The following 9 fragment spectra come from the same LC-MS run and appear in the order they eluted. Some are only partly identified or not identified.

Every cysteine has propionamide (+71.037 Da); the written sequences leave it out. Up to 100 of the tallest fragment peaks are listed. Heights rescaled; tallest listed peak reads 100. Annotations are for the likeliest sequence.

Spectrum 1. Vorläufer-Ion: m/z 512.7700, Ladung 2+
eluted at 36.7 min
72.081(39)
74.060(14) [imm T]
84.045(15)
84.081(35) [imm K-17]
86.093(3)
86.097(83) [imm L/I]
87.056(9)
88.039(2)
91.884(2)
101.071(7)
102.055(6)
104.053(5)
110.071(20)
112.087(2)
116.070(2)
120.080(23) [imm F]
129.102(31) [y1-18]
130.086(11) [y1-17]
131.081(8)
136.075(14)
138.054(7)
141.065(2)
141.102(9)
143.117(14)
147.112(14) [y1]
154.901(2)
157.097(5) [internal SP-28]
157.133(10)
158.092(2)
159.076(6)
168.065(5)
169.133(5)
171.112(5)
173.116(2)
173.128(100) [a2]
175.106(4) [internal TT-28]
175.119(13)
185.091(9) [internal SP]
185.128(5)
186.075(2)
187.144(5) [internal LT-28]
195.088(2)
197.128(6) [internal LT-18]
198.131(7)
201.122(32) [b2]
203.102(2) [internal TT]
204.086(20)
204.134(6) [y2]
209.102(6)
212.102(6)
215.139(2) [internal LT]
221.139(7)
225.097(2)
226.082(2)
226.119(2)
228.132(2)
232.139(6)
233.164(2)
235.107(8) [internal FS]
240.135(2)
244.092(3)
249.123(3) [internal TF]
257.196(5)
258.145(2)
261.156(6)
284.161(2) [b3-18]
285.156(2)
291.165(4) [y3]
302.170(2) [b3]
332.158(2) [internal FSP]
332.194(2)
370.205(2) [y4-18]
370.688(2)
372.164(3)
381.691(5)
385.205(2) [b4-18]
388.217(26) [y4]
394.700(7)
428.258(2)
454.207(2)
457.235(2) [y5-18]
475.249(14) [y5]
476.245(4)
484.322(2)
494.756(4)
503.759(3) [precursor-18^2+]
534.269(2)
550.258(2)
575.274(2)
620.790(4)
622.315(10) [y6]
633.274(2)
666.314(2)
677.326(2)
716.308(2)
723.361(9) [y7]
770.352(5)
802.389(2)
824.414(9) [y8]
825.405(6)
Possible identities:
  SLTTFSPSGK (almost certain, 99%)
Molecular formula: C45H73N11O16 | Calculated monoisotopic mass: 1023.5237 Da | Source protein: Proteasome subunit alpha type-2 (PSMA2, P25787) | Precursor neutral mass: 1023.525 Da | Termini: one end was not made by the enzyme

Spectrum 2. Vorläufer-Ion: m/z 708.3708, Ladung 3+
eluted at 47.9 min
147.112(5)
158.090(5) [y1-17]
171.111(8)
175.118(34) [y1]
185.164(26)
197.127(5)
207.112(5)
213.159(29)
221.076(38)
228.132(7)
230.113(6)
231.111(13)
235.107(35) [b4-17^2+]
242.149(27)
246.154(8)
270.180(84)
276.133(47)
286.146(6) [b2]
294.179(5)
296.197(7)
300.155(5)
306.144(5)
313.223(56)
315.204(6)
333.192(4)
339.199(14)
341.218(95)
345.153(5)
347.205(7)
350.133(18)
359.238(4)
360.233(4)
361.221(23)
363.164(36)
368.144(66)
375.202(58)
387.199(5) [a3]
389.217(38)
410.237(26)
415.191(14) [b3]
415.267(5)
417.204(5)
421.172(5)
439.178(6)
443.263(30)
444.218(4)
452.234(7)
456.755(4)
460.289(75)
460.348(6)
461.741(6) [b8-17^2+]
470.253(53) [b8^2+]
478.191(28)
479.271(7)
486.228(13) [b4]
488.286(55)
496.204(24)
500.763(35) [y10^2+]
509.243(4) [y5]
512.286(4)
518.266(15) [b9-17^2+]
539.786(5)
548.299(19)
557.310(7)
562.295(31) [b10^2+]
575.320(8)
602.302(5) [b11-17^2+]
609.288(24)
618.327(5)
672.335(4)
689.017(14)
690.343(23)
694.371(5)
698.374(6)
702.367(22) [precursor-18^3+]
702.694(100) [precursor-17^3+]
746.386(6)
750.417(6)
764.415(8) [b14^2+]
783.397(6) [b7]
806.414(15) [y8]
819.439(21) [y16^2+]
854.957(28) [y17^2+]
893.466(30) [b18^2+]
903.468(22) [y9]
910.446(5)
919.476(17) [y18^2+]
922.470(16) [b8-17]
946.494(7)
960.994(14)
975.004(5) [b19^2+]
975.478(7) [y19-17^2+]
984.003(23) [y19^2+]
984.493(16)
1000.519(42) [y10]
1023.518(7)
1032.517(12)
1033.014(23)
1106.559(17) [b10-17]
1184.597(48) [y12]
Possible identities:
  REEAPSLRP[Oxidation]APPPISGGGYR (more likely than not, 75%)
Precursor neutral mass: 2122.091 Da

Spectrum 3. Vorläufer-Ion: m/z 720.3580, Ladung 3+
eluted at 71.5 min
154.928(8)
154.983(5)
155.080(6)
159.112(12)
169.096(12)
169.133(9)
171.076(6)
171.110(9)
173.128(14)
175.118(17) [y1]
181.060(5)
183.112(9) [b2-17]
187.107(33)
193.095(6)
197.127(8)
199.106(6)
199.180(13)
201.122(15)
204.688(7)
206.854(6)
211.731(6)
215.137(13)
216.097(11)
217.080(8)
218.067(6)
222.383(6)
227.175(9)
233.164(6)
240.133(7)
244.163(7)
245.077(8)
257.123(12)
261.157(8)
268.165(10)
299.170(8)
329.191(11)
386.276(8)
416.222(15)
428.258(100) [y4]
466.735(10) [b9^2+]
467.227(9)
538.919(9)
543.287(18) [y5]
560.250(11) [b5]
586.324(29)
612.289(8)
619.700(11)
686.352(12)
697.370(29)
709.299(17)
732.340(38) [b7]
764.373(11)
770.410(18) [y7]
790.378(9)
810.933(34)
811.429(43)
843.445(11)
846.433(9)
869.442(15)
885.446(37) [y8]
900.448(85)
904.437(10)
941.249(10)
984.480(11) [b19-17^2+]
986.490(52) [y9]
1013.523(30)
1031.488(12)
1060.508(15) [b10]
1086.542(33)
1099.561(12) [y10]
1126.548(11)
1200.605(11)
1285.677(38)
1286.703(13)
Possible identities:
  KACADATLSQITN[Deamidated]NIDPVGR (highly likely, 95%)
Molecular formula: C89H151N27O33S | Calculated monoisotopic mass: 2158.0688 Da | Source protein: Guanine nucleotide-binding protein G(I)/G(S)/G(T) subunit beta-1 (GNB1, P62873) | Precursor neutral mass: 2158.052 Da

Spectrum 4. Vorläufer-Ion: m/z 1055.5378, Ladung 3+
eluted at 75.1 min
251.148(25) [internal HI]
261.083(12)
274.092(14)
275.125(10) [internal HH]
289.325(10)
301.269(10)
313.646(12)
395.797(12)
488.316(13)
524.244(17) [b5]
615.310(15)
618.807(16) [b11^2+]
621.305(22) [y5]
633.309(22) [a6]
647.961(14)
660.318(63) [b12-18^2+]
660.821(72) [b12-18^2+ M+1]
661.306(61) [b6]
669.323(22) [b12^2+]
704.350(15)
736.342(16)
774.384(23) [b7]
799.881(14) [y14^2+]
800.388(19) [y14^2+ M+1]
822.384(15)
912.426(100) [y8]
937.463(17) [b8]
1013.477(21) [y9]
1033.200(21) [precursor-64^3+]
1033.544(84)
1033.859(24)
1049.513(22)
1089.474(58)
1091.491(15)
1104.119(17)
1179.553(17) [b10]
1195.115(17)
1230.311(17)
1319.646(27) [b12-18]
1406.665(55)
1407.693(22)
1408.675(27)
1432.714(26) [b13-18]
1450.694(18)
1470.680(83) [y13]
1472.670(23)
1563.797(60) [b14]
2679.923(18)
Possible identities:
  ALSDHHIYLEGTLLKPNM[Oxidation]VTPGHACTQK with an M+3 precursor (highly likely, 85%)
Molecular formula: C138H221N39O42S2 | Calculated monoisotopic mass: 3160.5798 Da | Source protein: Fructose-bisphosphate aldolase A (ALDOA, P04075) | Precursor neutral mass: 3163.592 Da (M+3 peak)

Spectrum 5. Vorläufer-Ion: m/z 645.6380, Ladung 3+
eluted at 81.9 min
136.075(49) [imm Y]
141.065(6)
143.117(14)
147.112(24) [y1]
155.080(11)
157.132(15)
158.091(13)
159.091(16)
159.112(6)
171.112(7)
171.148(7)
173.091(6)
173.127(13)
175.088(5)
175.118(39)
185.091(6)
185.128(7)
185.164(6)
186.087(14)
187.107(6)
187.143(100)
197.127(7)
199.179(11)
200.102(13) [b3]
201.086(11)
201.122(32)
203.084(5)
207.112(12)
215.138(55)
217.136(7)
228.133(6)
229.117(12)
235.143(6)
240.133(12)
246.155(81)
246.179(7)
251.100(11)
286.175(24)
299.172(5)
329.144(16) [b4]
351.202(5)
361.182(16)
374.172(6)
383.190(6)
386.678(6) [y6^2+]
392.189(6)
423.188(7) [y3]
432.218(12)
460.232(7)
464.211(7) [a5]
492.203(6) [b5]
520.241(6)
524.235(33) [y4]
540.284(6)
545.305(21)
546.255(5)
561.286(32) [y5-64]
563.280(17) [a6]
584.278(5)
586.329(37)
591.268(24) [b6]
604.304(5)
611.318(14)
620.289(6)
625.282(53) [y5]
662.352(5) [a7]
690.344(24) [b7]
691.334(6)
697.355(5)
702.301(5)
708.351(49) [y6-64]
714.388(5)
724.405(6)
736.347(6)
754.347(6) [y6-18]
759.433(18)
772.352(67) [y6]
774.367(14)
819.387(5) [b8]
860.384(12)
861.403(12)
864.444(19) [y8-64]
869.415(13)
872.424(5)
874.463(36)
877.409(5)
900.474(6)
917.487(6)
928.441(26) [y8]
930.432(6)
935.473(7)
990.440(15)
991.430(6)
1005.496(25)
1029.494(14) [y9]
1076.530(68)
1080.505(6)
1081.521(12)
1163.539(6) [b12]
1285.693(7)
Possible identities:
  AGAEYVVESTGVFTTM[Oxidation]EK (almost certain, 99%)
Molecular formula: C84H131N19O31S | Calculated monoisotopic mass: 1933.8979 Da | Source protein: Glyceraldehyde-3-phosphate dehydrogenase (GAPDH, P04406) | Precursor neutral mass: 1933.892 Da | Termini: one end was not made by the enzyme

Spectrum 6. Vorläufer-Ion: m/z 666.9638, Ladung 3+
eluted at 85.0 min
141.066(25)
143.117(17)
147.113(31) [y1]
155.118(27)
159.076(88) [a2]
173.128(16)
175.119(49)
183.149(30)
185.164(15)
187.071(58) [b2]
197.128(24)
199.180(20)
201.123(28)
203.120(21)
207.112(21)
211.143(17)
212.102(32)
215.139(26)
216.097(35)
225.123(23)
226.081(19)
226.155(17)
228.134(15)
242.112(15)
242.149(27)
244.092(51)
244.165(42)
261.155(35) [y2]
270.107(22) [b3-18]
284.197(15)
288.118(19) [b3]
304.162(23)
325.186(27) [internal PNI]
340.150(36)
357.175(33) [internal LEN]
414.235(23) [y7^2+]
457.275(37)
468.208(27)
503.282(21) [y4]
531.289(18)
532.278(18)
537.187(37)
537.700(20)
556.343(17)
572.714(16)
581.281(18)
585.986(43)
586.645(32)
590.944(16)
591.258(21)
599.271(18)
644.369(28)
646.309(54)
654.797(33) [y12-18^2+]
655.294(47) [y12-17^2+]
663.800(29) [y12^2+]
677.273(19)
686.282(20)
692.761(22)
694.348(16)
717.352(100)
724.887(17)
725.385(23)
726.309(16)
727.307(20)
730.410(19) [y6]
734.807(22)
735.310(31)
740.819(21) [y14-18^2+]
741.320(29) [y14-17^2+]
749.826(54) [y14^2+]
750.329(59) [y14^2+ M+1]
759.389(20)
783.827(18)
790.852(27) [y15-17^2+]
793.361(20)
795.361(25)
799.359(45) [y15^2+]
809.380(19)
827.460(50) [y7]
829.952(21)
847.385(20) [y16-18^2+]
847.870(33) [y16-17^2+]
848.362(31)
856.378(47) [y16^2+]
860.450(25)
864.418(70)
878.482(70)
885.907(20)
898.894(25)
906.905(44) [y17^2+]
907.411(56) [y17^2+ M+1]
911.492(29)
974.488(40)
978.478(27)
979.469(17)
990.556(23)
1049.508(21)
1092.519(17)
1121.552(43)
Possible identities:
  DATNVGDEGGFAPNILENK and a potassium ion in place of a proton (+37.956 Da), position not fixed by the fragments (highly likely, 90%)
Source protein: Alpha-enolase (ENO1, P06733) | Precursor neutral mass: 1997.870 Da

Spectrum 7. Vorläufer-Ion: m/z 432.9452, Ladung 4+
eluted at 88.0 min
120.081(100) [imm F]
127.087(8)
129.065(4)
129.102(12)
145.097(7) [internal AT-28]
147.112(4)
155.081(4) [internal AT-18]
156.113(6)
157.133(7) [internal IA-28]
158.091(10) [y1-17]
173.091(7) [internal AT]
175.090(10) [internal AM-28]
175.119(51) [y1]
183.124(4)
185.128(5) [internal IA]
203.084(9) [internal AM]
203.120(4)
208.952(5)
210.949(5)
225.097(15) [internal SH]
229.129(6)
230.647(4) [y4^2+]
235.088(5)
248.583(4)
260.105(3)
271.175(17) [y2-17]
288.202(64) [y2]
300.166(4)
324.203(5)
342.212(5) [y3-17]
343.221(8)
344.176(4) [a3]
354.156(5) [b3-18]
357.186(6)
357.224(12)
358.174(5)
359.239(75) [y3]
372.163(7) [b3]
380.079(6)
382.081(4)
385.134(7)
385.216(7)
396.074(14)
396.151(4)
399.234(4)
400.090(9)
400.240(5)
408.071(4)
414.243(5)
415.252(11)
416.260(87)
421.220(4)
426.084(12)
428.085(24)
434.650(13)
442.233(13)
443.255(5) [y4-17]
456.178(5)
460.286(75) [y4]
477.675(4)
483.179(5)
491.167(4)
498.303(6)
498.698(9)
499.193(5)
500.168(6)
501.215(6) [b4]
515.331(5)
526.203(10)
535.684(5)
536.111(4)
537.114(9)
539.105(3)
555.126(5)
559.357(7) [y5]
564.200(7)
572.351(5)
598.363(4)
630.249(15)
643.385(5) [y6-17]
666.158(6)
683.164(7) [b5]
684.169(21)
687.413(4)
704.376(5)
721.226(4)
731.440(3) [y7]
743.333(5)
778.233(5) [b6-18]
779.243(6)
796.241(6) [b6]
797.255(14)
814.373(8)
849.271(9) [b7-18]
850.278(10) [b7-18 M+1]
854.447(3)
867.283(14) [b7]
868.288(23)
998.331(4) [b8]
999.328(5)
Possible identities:
  FSHEEIAMATVTALR, carrying an iron(III) ion in place of three protons (+52.911 Da) at an undetermined site (highly likely, 90%)
Source protein: Fructose-bisphosphate aldolase A (ALDOA, P04075) | Precursor neutral mass: 1727.752 Da

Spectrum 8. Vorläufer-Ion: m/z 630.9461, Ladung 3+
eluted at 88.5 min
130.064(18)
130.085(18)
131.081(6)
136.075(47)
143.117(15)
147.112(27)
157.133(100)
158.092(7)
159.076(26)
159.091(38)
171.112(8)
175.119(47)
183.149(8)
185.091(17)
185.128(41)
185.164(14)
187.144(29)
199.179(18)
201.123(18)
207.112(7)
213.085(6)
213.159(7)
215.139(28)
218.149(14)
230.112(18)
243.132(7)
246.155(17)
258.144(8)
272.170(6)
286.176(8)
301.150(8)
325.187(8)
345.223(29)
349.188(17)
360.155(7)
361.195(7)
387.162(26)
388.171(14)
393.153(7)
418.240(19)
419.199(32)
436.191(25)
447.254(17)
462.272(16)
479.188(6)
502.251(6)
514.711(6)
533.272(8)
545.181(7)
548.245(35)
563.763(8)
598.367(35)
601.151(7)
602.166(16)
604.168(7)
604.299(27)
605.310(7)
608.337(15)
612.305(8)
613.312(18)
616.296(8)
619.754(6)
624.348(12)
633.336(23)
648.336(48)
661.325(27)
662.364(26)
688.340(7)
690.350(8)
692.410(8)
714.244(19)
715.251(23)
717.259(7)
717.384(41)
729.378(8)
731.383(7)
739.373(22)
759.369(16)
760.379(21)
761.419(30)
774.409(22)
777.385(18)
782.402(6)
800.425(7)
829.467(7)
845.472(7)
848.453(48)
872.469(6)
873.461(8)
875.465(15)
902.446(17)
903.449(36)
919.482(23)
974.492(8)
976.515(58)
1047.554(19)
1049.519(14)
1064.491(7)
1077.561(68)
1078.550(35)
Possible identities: no peptide assigned
Precursor neutral mass: 1889.816 Da

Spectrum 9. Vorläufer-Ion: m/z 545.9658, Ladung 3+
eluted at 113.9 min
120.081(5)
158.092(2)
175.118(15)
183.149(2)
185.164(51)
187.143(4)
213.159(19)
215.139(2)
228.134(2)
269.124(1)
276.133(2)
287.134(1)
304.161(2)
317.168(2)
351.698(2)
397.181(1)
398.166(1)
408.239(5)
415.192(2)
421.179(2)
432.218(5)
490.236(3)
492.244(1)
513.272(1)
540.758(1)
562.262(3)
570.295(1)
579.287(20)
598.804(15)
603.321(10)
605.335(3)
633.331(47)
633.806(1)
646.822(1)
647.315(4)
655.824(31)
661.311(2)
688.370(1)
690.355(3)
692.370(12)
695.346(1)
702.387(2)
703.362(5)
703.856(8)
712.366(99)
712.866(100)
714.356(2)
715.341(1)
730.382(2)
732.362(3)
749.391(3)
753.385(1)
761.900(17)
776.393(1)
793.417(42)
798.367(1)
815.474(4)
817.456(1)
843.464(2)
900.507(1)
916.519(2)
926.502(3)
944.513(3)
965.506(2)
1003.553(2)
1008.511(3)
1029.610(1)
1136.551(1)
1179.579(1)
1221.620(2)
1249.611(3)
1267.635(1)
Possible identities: no reliable match
Precursor neutral mass: 1634.876 Da

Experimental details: The specimen is from Homo sapiens. The protease used was trypsin. Mass spectrometer: Q Exactive HF. Fragmentation method: HCD.